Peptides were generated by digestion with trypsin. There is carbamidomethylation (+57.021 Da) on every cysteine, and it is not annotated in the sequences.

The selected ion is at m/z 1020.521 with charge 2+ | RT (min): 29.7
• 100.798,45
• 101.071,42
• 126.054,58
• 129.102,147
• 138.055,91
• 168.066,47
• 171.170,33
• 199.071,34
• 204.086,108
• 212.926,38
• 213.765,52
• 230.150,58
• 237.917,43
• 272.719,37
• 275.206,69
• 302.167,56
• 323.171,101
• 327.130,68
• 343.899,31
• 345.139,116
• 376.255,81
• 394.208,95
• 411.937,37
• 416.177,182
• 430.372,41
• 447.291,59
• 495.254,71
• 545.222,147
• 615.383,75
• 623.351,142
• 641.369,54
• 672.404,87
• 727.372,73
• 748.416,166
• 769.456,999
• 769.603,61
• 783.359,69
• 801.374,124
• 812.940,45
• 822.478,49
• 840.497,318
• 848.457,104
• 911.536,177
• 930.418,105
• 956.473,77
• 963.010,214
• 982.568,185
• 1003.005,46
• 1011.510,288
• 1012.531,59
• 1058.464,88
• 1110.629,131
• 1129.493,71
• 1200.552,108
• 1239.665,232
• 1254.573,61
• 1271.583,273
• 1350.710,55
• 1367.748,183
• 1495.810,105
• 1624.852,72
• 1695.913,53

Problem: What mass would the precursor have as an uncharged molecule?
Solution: Taking the proton mass 1.00728 off the m/z and then multiplying by 2 gives 2039.027 Da.

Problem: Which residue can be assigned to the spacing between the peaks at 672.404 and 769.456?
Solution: Subtraction gives 97.052, which matches the residue mass of proline (P) (97.053).

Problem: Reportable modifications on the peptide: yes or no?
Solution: No modifications to list.

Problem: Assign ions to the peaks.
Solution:
y2 +KK	275.206
y3 +T	376.255
y4 +A	447.291
y6 +PA	615.383
y7 +G	672.404
y8 +P	769.456
y9 +A	840.497
y10 +A	911.536
y11 +A	982.568
y12 +Q	1110.629
y13 +E	1239.665
y14 +Q	1367.748
y15 +K	1495.810
y15++	748.416
y16 +E	1624.852
y16++	812.940
y17 +A	1695.913
y17++	848.457
y19++ +TQ	963.010
b3 +DTQ	345.139
b4 +A	416.177
b5 +E	545.222
b7 +KQ	801.374
b8 +E	930.418
b9 +Q	1058.464
b10 +A	1129.493
b11 +A	1200.552
b12 +A	1271.583
y1-H2O	129.102
y9-H2O	822.478
y14-NH3	1350.710
b2-H2O	199.071
b3-H2O	327.130
b7-H2O	783.359
b12-NH3	1254.573
parent-H2O++	1011.510
int(TK)	230.150
int(APGP)	323.171
int(PGPAA)	394.208
int(PGPAAT)	495.254
imm Q	101.071

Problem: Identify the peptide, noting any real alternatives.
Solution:
1. DTQAEKQEQAAAPGPAATKK	0.99

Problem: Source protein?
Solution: Cell cycle exit and neuronal differentiation protein 1 (Cend1, Q9JKC6), residues 43 to 62.

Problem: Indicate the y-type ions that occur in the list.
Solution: y2, y3, y4, y6, y7, y8, y9, y10, y11, y12, y13, y14, y15, y16, y17 and y19.

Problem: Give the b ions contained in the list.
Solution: b3, b4, b5, b7, b8, b9, b10, b11 and b12.